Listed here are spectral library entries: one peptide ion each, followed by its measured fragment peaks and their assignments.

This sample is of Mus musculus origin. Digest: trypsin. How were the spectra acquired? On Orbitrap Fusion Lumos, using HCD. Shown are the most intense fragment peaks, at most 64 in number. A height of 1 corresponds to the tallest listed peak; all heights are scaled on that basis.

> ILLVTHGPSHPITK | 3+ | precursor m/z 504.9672
129.102,0.15 = y1-18;130.086,0.06 = y1-17;
136.076,0.12;147.113,0.11 = y1;
157.133,0.05;160.079,0.04;
183.149,0.04;185.164,0.12 = internal-LV-28;
189.087,0.04;195.088,0.05 = internal-HG;
199.180,0.74 = a2;206.100,0.05;
207.113,0.09;213.159,0.08 = internal-LV;
227.176,0.44 = b2;230.149,0.06 = y2-18;
239.113,0.12 = internal-TH;248.160,0.27 = y2;
251.121,0.19;270.144,0.05;
279.116,0.05;312.189,0.05 = internal-PIT;
375.211,0.06;411.283,0.05;
415.219,0.06;423.272,0.05;
451.266,0.07 = internal-LVTH;454.802,0.05;
458.298,0.36 = y4;487.266,0.38 = y9^2;
508.288,0.07;520.285,0.08;
537.790,0.39 = y10^2;543.328,0.04;
562.826,0.04;570.812,0.05;
577.325,0.05;587.324,0.27 = y11^2;
609.409,0.07;619.289,0.09;
634.861,0.08 = y12-18^2;635.357,0.09 = y12-17^2;
643.760,0.06;643.864,1.00 = y12^2;
643.963,0.06;668.369,0.16;
691.390,0.06;700.407,0.50 = y13^2;
708.357,0.05;722.492,0.11;
732.371,0.24;750.448,0.05;
779.440,0.24 = y7;801.440,0.05;
811.419,0.06;815.441,0.10;
821.556,0.06;829.430,0.13;
836.458,0.59 = y8;879.438,0.10;
942.511,0.06;973.516,0.15 = y9;
1039.564,0.08;1074.562,0.12 = y10
Confidence: 0.99

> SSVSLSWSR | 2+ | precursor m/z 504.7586
101.071,0.01;102.055,0.02;
110.071,0.04;120.081,0.03;
123.117,0.01;129.066,0.03;
129.102,0.05;136.075,0.02;
147.077,0.09 = a2;147.112,0.02;
157.061,0.03 = b2-18;159.092,0.02 = imm. W;
159.113,0.05 = internal-SV-28;173.129,0.02 = internal-SL-28;
175.071,0.13 = b2;175.118,0.05 = y1;
187.108,0.06 = internal-SV;201.123,0.02 = internal-SL;
211.107,0.01;216.123,0.04;
218.149,0.03;228.135,0.02;
245.124,0.01 = y2-17;256.128,0.20 = b3-18;
262.152,0.04 = y2;274.140,0.03 = b3;
275.124,0.01;281.127,0.02;
282.181,0.02;288.201,0.02;
290.161,0.04;299.061,0.02;
301.057,0.02;322.131,0.02;
339.165,0.02;342.202,0.02;
343.160,0.07 = b4-18;357.178,0.01;
361.171,0.05 = b4;417.035,0.02;
428.252,0.01;430.675,0.01;
431.205,0.01 = y3-17;438.236,0.02;
448.231,0.09 = y3;456.240,0.01 = b5-18;
477.128,0.01;487.240,0.02;
518.236,0.02 = y4-17;531.291,0.02;
535.193,0.02;535.262,0.44 = y4;
648.345,0.30 = y5;648.431,0.02;
694.353,0.02;717.363,0.03 = y6-18;
735.273,0.06;735.377,1.00 = y6;
735.508,0.09;745.365,0.01;
834.441,0.20 = y7;841.416,0.01;
921.473,0.02 = y8;942.462,0.02
Confidence: 0.99

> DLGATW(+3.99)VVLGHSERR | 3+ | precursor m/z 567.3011
141.102,0.01;156.101,0.01;
175.118,0.04 = y1;183.113,0.02;
201.105,0.03;201.123,0.47 = a2;
201.141,0.03;229.118,0.08 = b2;
230.118,0.01;267.116,0.02;
268.123,0.01;286.140,0.07 = b3;
292.128,0.02 = internal-TW(+3.99);295.110,0.02;
331.219,0.03 = y2;357.176,0.01 = b4;
371.191,0.01 = y6^2;375.233,0.01;
408.195,0.02;458.270,0.01;
477.267,0.04 = y8^2;522.268,0.02;
524.269,0.02;526.801,0.05 = y9^2;
532.288,0.01;613.323,0.03 = y10-17^2;
621.839,0.08 = y10^2;642.331,0.02;
643.338,0.02;663.351,0.01 = y11-18^2;
663.851,0.01 = y11-17^2;672.358,0.22 = y11^2;
698.872,0.01 = y12-18^2;699.371,0.01 = y12-17^2;
706.336,0.02;707.339,0.03;
707.878,0.10 = y12^2;708.366,0.07;
718.875,0.01;724.342,0.02 = y6-17;
727.387,0.08 = y13-18^2;727.883,0.08 = y13-17^2;
736.065,0.02;736.236,0.04;
736.392,1.00 = y13^2;737.203,0.02;
737.275,0.03;737.530,0.03;
737.594,0.01;741.380,0.01 = y6;
797.925,0.02;798.427,0.02;
837.434,0.02 = y7-17;854.461,0.01 = y7;
855.474,0.02;873.531,0.01;
936.502,0.02 = y8-17;953.524,0.01 = y8;
1141.562,0.01;1297.657,0.01
Confidence: 0.90